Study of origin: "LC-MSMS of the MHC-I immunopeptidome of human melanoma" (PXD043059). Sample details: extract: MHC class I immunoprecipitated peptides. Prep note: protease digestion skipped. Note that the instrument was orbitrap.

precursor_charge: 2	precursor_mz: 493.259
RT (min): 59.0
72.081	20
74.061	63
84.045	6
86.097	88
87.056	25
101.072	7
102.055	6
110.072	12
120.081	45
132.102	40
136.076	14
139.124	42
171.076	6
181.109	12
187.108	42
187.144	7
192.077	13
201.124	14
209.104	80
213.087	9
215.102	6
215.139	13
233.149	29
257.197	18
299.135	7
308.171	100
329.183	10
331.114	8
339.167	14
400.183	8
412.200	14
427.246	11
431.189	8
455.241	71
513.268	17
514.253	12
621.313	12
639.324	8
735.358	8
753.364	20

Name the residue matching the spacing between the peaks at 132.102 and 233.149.
The gap comes to 101.047. The residue that fits is threonine (T), residue mass 101.048.

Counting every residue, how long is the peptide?
Its length is 9 residues.

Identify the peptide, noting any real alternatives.
* AHVFPSNTI (confidence 0.99)

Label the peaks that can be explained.
132.102	y1 +I
233.149	y2 +T
209.104	b2 +AH
308.171	b3 +V
455.241	b4 +F
639.324	b6 +PS
753.364	b7 +N
215.139	y2-H2O
329.183	y3-H2O
513.268	y5-H2O
514.253	y5-NH3
621.313	b6-H2O
735.358	b7-H2O
181.109	a2
427.246	a4
299.135	internal-PSN
400.183	internal-PSNT
72.081	imm(V)
74.061	imm(T)
86.097	imm(L/I)
87.056	imm(N)
110.072	imm(H)
120.081	imm(F)

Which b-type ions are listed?
b2, b3, b4, b6 and b7.